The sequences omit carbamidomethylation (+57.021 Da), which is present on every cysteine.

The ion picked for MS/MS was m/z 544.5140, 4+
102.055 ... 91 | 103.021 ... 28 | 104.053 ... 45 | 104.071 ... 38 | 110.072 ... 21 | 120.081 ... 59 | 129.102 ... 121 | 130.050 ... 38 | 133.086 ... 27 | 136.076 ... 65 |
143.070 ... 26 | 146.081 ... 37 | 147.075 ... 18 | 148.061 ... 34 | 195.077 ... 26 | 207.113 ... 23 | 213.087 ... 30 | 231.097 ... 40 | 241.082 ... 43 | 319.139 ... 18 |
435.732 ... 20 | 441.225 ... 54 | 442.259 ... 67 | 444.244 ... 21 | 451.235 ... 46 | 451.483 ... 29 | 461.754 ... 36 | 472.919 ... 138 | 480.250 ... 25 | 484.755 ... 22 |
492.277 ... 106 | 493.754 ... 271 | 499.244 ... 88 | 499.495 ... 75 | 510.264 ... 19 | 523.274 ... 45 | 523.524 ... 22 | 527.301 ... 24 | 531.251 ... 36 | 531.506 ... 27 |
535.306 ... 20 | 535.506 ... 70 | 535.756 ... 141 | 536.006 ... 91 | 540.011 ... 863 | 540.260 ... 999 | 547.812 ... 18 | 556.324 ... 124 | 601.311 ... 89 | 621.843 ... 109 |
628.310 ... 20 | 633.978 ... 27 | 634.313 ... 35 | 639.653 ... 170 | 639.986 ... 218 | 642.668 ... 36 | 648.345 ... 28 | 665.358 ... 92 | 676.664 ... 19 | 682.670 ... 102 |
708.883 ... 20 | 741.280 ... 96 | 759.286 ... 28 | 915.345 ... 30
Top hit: EEDNRDSSMKLSFRARAY
Confidence: high, 99%
Lower-ranked matches: -
PTMs: none
Elemental formula: C90H143N29O32S
Mass error: +4.3 ppm
Organism: Homo sapiens
Observed mass: 2174.027 Da
Order not shown by the fragments: N4-D6, S12-Y18
Identified fragments:
a1 102.055
imm. M 104.053
imm. F 120.081
imm. Y 136.076
a2 231.097
b2-H2O 241.082
y7++ 435.732
y15++++ 451.235
y15++++ 13C 451.483
y12+++ 472.919
y8++ 492.277
p-H2O++++ 540.011
p-NH3++++ 540.260
y9-NH3++ 547.812
y9++ 556.324
y15+++ 601.311
y10++ 621.843
y16+++ 639.653
y16+++ 13C 639.986
y11++ 665.358
y17+++ 682.670
y12++ 708.883
b6-H2O 741.280
b6 759.286
b8-H2O 915.345

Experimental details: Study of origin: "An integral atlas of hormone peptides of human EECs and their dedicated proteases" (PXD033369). The sample was obtained from Homo sapiens. Sample conditions: genotype: wild type. The peptides went into the measurement without being digested by a protease. Instrument = Orbitrap Exploris 480.